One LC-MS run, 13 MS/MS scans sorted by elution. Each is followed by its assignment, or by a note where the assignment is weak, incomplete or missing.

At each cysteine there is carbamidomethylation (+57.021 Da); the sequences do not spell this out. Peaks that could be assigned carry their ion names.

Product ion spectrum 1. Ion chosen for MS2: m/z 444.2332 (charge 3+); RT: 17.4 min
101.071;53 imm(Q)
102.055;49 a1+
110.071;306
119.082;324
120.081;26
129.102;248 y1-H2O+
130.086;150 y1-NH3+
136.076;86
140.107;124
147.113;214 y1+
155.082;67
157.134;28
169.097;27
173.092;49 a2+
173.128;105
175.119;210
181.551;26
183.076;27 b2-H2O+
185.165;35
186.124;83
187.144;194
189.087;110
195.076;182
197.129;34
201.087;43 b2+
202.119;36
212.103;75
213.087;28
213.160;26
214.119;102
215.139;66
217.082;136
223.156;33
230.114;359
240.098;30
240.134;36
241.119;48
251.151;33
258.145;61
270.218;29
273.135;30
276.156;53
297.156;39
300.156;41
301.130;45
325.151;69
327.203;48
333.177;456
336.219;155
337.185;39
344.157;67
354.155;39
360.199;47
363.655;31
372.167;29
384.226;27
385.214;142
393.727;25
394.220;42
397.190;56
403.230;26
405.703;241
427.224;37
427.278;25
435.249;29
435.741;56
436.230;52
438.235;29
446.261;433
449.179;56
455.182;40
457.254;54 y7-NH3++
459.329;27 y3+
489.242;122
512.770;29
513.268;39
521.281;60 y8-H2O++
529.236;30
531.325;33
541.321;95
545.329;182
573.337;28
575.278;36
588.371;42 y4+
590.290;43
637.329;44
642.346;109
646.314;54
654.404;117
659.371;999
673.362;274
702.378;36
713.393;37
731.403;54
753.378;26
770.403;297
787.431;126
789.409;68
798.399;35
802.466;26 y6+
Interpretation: EAAEQDVEK[Propionyl]KK, 25% / EAAEQDVEKK[Propionyl]K, 10% / none of these, 65%
The site of the modification is ambiguous.

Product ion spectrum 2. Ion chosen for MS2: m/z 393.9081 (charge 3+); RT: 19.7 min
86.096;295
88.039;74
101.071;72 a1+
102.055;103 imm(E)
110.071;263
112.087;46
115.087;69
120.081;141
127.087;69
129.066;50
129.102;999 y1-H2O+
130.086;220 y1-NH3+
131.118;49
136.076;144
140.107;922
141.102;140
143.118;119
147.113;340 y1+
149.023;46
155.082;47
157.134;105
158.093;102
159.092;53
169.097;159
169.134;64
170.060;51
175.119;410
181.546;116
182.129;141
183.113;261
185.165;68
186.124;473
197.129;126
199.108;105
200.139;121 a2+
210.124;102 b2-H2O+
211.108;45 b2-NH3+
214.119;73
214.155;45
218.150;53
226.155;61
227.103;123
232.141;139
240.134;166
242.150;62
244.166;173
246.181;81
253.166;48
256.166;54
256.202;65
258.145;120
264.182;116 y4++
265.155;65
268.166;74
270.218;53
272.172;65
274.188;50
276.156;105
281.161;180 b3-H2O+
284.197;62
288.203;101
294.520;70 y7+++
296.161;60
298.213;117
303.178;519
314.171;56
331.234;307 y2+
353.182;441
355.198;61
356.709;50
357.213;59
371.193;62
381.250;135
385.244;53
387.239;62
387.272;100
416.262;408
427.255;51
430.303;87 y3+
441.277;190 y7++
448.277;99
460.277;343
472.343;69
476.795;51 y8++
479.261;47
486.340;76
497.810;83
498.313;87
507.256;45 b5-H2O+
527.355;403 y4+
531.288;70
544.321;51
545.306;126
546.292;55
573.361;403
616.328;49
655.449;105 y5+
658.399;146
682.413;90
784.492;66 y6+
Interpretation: QVAPEKPVK[Propionyl]K, 90%
Elemental formula: C54H94N14O15
Precursor mass error: +0.1 ppm
Share of listed intensity explained: 26%
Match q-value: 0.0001
Protein's organism: Homo sapiens

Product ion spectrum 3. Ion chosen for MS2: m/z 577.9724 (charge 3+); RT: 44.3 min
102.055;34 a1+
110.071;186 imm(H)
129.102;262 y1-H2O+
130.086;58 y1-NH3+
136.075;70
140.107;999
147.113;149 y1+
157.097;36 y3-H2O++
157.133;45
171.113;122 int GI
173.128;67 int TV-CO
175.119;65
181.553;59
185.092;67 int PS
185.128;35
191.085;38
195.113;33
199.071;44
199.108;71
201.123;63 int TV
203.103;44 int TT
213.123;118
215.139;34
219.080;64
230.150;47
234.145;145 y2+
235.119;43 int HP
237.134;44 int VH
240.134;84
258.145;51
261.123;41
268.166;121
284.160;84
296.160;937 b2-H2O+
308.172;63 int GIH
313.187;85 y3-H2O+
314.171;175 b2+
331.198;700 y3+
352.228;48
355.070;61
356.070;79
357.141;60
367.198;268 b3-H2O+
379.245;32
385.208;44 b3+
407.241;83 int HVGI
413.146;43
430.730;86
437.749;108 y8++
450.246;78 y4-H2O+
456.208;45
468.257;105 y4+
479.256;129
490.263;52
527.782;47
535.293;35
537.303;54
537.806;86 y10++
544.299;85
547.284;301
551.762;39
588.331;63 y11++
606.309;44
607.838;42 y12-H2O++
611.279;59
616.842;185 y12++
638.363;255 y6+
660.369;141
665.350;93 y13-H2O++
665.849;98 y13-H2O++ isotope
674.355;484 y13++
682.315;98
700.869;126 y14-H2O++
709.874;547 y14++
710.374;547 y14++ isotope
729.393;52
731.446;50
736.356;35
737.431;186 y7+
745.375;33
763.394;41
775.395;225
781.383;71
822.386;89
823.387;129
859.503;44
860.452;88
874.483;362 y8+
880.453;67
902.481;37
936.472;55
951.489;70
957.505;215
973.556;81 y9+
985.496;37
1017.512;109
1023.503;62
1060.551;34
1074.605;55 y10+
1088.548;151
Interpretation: EK[Propionyl]AN[Deamidated]GTTVHVGIHPSK, 90%
Elemental formula: C75H122N22O25
Precursor mass error: +0.1 ppm
Share of listed intensity explained: 57%

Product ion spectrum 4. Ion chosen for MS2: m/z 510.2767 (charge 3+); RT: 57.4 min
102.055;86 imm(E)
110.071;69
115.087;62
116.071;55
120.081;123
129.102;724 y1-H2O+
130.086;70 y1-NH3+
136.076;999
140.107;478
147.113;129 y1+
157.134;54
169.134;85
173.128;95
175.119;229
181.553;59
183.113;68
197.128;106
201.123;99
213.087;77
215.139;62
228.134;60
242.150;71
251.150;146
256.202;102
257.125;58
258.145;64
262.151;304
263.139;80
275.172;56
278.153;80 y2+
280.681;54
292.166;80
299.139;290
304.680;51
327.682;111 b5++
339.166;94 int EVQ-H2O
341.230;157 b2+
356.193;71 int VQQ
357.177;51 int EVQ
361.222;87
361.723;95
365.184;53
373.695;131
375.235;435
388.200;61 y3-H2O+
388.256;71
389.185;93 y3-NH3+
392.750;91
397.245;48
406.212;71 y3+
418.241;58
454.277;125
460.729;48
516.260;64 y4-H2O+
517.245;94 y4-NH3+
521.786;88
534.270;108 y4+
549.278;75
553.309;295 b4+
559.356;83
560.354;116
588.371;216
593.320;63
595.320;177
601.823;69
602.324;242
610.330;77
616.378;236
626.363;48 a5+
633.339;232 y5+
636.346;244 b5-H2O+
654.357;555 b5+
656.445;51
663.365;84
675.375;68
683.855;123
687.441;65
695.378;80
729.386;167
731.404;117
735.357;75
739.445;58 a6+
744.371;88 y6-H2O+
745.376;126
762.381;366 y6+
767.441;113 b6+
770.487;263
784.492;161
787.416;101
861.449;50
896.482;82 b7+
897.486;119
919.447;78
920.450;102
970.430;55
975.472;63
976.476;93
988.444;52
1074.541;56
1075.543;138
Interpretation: RK[Propionyl]PDTIEVQQMK, 90%
Elemental formula: C65H113N19O21S
Precursor mass error: +0.2 ppm
Share of listed intensity explained: 31%
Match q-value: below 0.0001

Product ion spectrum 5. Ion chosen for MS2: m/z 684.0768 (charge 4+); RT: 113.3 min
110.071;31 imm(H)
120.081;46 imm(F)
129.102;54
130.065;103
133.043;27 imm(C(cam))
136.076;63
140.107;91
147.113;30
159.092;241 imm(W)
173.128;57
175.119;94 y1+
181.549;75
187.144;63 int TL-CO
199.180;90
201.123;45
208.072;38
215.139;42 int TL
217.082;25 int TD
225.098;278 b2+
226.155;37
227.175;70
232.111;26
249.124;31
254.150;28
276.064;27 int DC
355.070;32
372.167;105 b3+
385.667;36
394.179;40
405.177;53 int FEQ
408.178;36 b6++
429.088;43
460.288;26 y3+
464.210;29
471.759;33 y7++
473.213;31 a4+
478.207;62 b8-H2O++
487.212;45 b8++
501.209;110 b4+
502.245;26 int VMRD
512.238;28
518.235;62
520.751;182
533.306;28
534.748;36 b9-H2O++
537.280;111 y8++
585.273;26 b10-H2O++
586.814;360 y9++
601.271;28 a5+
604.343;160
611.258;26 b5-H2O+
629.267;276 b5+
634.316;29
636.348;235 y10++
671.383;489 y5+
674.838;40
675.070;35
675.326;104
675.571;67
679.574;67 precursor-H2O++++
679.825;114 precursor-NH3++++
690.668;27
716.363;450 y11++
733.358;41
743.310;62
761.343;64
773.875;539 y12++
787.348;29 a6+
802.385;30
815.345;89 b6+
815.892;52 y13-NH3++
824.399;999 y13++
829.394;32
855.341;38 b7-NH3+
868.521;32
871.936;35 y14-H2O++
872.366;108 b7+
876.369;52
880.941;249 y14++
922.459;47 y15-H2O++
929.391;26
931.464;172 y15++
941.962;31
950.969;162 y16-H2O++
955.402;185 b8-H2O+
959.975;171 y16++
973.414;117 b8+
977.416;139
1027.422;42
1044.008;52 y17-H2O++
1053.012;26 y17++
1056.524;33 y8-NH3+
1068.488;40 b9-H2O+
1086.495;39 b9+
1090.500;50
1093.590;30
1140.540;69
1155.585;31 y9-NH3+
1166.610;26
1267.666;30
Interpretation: SHFEQWGTLTDCVVMRDPNTK[Propionyl]R, 90%
Elemental formula: C117H181N35O37S2
Precursor mass error: -0.7 ppm
Share of listed intensity explained: 73%
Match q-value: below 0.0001

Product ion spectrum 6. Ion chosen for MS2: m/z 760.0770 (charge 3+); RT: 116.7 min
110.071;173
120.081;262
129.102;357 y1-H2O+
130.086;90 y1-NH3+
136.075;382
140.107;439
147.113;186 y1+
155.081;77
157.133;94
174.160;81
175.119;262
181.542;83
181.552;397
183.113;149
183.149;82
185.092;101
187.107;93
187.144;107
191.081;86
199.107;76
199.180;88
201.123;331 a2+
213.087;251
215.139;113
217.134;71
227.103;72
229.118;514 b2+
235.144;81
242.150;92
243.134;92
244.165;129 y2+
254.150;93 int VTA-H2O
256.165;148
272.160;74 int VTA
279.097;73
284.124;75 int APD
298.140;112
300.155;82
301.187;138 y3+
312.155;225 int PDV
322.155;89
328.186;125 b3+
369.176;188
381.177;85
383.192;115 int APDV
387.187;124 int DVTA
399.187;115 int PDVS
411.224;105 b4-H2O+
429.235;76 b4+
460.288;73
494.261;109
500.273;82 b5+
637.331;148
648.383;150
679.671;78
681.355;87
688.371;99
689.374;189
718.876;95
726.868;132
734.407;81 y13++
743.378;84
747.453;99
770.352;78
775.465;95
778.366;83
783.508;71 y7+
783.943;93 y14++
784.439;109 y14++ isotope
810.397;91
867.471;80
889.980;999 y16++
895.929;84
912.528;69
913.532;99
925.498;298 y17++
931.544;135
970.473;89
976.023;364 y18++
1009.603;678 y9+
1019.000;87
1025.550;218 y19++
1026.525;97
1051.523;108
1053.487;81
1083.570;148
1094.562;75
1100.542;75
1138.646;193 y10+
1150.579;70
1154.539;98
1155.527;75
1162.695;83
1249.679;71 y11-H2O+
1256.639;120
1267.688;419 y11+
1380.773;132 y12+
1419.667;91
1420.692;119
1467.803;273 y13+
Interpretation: IDVTAPDVSIEEPEGKLK[Propionyl]GPK, 55% / IDVTAPDVSIEEPEGK[Propionyl]LKGPK, 30%
The site of the modification is ambiguous.
Protein's organism: Homo sapiens

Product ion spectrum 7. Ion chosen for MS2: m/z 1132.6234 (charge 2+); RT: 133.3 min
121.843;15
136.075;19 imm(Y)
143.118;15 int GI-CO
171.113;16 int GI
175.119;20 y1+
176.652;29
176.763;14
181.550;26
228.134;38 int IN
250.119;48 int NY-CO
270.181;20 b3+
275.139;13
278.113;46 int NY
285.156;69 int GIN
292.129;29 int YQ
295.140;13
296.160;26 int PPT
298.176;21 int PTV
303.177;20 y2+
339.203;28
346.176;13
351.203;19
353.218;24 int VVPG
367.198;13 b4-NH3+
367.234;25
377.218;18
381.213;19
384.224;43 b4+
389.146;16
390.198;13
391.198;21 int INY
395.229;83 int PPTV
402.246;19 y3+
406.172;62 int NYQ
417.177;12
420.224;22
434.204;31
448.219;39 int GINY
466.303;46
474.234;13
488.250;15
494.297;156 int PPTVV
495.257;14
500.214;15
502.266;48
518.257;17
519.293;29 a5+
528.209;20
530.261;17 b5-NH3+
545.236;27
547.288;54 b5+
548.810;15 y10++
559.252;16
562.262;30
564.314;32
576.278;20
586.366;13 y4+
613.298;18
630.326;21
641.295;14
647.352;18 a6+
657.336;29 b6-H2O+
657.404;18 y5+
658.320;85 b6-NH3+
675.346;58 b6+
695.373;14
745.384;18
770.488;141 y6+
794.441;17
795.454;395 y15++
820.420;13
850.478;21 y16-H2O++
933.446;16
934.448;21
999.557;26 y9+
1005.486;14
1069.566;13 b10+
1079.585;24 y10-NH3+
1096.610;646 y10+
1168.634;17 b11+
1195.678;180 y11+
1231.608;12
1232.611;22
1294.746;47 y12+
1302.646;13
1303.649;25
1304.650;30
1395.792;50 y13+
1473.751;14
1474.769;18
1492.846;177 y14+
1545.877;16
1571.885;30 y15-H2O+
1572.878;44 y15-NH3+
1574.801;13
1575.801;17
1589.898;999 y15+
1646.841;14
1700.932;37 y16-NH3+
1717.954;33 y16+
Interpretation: VGINYQPPTVVPGGDLAK[Propionyl]VQR, 90%
Elemental formula: C102H166N28O30
Precursor mass error: -0.1 ppm
Share of listed intensity explained: 80%
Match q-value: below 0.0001

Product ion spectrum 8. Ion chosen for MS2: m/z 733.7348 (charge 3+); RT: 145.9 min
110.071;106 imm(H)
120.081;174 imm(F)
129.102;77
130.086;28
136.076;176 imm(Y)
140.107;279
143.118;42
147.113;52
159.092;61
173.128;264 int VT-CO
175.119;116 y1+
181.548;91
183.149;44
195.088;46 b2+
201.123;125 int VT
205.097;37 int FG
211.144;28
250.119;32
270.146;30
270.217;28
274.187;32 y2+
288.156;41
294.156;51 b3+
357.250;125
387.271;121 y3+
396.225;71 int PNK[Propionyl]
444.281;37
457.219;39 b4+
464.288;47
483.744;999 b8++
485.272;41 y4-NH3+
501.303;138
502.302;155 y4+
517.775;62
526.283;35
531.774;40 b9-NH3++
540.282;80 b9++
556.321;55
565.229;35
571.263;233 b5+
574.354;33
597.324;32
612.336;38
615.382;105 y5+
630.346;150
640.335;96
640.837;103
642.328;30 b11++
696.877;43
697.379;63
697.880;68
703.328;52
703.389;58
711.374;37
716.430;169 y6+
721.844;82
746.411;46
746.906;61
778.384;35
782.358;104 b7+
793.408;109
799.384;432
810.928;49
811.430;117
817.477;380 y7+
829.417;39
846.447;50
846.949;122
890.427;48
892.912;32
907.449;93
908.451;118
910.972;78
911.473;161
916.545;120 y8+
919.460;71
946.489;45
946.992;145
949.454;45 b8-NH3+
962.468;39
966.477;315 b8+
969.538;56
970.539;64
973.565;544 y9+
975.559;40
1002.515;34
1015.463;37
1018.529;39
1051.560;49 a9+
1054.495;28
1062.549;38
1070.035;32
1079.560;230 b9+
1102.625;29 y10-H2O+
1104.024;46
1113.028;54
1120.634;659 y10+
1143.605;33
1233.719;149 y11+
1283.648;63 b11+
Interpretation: HGVYNPNK[Propionyl]IFGVTTLDIVR, 90%
Elemental formula: C101H159N27O28
Precursor mass error: -1.0 ppm
Share of listed intensity explained: 56%
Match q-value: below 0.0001
Protein's organism: Homo sapiens

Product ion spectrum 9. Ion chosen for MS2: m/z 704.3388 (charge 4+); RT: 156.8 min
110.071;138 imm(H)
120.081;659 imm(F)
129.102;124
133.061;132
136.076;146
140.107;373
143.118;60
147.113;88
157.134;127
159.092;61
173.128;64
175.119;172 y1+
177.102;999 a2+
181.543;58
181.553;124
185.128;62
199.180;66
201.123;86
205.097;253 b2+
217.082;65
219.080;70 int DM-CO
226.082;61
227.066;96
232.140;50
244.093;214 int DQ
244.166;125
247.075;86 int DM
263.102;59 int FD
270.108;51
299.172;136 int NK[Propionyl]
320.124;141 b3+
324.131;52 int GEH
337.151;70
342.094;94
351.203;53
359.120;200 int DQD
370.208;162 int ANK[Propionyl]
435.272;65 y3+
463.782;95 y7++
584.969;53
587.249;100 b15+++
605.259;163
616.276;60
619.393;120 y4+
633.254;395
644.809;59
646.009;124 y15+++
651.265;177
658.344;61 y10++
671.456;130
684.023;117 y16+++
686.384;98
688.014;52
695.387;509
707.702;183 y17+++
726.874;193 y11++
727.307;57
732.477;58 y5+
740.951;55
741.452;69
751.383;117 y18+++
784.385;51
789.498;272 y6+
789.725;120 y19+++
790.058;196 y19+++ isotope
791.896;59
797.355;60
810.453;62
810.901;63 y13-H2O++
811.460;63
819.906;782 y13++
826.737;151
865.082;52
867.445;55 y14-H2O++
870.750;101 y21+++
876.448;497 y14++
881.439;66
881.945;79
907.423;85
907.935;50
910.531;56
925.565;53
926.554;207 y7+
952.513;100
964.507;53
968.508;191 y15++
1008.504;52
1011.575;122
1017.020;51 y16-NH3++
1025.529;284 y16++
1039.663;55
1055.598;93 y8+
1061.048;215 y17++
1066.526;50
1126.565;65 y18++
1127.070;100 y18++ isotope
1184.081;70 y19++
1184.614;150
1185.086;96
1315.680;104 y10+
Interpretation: GFDQDMANK[Propionyl]IGEHMEEHGIK[Propionyl]FIR, 90%
Elemental formula: C123H188N34O38S2
Precursor mass error: -0.2 ppm
Share of listed intensity explained: 59%
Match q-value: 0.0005
Protein's organism: Homo sapiens

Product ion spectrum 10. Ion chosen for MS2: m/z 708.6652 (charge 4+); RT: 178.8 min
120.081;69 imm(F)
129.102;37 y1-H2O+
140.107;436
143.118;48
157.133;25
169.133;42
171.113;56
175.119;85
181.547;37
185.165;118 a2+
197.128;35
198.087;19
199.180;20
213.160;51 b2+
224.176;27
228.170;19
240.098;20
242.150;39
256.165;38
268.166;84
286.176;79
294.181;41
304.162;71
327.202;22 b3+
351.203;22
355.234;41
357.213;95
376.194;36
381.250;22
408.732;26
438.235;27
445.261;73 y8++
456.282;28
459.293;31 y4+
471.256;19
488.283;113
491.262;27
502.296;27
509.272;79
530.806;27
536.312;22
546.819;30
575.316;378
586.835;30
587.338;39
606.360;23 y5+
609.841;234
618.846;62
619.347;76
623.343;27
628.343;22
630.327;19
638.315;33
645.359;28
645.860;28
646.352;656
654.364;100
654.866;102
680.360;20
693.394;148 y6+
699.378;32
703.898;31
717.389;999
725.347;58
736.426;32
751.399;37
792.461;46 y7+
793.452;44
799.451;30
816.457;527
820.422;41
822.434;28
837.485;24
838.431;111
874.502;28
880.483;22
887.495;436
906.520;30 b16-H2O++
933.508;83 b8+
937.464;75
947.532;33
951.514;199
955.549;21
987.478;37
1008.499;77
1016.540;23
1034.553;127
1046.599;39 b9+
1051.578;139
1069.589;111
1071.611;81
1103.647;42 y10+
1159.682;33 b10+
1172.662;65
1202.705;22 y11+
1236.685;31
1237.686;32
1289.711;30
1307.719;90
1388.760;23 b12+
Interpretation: LVNLQHLDLLNN[Deamidated]KLVTLPVSFAQLK, 50% / LVNLQHLDLLN[Deamidated]NKLVTLPVSFAQLK, 40%
The site of the modification is ambiguous.
Protein's organism: Homo sapiens

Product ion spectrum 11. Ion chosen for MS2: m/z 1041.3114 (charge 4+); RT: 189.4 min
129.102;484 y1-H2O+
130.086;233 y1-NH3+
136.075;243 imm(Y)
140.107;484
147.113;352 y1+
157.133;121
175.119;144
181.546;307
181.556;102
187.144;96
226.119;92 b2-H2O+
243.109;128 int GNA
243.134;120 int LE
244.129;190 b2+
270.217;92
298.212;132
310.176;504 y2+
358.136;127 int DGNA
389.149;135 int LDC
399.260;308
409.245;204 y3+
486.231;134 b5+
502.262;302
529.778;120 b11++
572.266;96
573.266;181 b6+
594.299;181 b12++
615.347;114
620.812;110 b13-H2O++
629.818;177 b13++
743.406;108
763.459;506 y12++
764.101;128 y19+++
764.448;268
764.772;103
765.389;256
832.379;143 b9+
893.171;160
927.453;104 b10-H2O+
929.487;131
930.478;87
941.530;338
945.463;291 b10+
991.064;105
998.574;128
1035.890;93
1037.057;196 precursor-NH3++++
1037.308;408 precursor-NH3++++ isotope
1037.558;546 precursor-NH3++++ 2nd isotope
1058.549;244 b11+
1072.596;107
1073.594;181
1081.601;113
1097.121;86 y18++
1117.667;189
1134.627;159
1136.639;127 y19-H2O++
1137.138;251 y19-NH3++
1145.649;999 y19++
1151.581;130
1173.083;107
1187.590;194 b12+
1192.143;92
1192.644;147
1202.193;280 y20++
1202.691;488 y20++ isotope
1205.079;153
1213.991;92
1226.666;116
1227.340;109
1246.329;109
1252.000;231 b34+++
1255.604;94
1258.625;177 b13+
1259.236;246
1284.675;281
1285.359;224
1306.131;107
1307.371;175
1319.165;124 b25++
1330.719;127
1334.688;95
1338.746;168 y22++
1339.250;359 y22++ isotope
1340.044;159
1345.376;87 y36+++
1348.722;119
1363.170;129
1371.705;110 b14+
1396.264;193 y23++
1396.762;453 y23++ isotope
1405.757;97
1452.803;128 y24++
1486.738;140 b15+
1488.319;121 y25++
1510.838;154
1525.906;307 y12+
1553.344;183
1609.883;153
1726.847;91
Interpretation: KDGNASGTTLLEALDCILPPTRPTDK[Propionyl]PLRLPLQDVYK, 85% / none of these, 15%
Elemental formula: C184H305N49O58S
Precursor mass error: +0.5 ppm
Share of listed intensity explained: 58%
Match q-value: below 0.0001

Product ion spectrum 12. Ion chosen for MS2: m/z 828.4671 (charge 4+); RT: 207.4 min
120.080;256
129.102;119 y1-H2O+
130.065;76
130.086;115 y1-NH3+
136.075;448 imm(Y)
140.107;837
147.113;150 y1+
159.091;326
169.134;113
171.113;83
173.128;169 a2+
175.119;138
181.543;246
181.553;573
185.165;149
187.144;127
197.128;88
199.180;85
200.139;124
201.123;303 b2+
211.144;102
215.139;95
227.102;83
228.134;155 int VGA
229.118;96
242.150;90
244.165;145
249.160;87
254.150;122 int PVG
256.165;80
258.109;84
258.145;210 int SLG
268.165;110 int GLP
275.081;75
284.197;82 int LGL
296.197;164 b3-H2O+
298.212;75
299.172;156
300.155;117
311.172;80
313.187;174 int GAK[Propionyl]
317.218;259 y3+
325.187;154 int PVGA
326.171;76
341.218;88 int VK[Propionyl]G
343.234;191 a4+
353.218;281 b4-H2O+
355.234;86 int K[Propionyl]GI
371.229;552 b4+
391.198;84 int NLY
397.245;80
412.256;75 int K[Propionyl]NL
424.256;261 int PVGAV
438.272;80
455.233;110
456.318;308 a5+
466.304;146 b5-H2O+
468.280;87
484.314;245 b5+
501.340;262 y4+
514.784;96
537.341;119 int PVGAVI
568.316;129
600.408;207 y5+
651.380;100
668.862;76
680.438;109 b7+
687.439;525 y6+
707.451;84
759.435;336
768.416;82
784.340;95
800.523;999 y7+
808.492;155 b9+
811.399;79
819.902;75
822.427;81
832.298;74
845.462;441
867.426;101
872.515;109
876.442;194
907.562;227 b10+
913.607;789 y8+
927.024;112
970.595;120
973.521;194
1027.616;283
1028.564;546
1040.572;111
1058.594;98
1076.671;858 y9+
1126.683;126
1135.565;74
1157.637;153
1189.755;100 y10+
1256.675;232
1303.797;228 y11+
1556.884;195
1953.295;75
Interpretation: ISLGLPVGAVINCADNTGAK[Propionyl]NLYIISVK[Propionyl]GIK, 90%
Elemental formula: C149H252N38O44S
Precursor mass error: +0.7 ppm
Share of listed intensity explained: 50%
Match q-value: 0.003
Protein's organism: Homo sapiens

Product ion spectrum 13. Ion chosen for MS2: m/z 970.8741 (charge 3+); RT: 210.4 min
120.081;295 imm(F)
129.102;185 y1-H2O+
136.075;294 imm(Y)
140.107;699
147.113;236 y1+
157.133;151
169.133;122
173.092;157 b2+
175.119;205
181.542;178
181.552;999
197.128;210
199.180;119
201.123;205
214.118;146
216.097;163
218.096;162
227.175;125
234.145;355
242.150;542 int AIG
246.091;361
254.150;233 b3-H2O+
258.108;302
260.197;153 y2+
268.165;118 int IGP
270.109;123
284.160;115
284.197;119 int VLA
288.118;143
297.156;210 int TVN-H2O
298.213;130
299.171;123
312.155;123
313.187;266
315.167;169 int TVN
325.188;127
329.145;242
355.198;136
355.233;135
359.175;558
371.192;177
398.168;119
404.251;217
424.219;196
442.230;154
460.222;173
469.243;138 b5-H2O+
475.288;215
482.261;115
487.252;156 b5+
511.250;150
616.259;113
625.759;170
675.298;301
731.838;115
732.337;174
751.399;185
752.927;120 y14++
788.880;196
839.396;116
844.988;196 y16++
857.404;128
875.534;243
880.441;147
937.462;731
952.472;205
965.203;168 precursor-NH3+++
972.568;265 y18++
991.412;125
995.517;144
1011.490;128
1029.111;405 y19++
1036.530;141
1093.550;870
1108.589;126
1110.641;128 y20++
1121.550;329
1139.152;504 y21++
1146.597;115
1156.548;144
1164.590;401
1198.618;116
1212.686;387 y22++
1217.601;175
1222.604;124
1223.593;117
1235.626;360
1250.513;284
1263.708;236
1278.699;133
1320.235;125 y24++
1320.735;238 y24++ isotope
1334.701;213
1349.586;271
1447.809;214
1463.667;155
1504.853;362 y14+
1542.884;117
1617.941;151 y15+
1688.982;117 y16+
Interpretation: ATVNTFGYIAK[Propionyl]AIGPHDVLATLLNNLK, 90%
Elemental formula: C134H216N34O38
Precursor mass error: -0.3 ppm
Share of listed intensity explained: 28%
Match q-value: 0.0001
Protein's organism: Homo sapiens

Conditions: Species listed for the study: Escherichia coli and Homo sapiens. Sample conditions: strain: A549; material: cells; treatment: 4% formaldehyde fixation; dose: 1 mM labeling reagent; time: 30 min labeling; medium: Ham's F-12K with 10% FBS. enzyme=trypsin. Tandem mass spectra were obtained on Orbitrap Eclipse by means of HCD fragmentation.